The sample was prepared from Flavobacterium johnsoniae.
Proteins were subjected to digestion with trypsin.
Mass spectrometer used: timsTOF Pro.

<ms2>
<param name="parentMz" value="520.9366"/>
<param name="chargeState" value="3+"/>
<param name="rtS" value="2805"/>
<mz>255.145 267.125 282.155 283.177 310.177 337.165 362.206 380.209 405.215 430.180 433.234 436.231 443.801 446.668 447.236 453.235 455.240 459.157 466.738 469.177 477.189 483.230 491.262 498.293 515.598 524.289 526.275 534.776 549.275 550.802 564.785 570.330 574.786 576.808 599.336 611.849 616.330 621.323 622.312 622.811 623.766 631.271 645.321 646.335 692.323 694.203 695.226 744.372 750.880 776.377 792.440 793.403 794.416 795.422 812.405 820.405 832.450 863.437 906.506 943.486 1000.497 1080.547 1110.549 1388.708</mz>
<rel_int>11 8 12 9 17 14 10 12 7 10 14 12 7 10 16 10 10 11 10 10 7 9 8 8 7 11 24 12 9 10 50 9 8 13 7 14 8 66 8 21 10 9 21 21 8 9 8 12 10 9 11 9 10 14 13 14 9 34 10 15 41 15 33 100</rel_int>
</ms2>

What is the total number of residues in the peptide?
Residue count: 14.

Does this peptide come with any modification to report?
Negative.

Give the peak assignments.
y2 = 310.177 | y3 = 447.236 | y7 = 863.437 | y8 = 1000.497 | y10++ = 564.785 | y11++ = 621.323 | y12 = 1388.708 | y10-H2O = 1110.549 | internal TFL = 362.206 | internal FPTH = 483.230

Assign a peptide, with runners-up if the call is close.
ATFLGAHAFPTHYK, secure, 99%

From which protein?
Imidazolonepropionase (hutI, A5FB49), residues 177 to 190.